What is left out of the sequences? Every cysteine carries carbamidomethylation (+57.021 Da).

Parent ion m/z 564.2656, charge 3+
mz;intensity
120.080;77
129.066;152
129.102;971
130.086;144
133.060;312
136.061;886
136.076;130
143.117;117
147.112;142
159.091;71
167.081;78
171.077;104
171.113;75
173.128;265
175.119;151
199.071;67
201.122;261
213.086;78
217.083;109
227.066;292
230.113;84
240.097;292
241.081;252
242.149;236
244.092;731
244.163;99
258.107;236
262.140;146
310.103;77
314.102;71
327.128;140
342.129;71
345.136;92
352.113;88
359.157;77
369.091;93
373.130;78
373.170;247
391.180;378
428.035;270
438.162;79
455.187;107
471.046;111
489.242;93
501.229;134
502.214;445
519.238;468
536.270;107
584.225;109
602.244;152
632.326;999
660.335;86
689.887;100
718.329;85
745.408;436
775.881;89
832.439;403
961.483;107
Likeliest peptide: DQTQEQESLLQEDK
Assignment confidence: near certain
Not ruled out: none
Mass error: +3.3 ppm; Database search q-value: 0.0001; Precursor neutral mass: 1689.775 Da; Stretches of unproven order: D1-Q2, Q4-E5
What each peak is: 129.102 -> y1-H2O, 130.086 -> y1-NH3, 147.112 -> y1, 173.128 -> int. SL-CO, 199.071 -> int. ES-H2O, 201.122 -> int. SL, 217.083 -> int. ES, 227.066 -> b2-NH3, 230.113 -> int. QT, 240.097 -> int. QE-H2O, 242.149 -> int. LQ, 244.092 -> b2, 258.107 -> int. QE, 262.140 -> y2, 327.128 -> b3-H2O, 345.136 -> b3, 359.157 -> int. TQE, 373.170 -> y3-H2O, 391.180 -> y3, 455.187 -> b4-H2O, 501.229 -> y4-H2O, 502.214 -> y4-NH3, 519.238 -> y4, 536.270 -> y9-H2O++, 584.225 -> b5-H2O, 602.244 -> b5, 632.326 -> y5, 745.408 -> y6, 832.439 -> y7, 961.483 -> y8

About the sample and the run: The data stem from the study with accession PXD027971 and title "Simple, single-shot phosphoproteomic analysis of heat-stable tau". Species in the dataset: Macaca mulatta and Rattus norvegicus. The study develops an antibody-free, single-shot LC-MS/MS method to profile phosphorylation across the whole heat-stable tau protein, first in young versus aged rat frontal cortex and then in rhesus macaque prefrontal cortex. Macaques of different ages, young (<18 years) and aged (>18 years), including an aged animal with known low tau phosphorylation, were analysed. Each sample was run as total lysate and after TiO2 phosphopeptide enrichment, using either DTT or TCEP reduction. The sample: material: dorsolateral prefrontal cortex; time: 7 years of age; age group: young; extract: heat-stable fraction, TiO2 phosphopeptide enrichment. Proteins were proteolysed with trypsin. The experiment used Q Exactive as its mass spectrometer.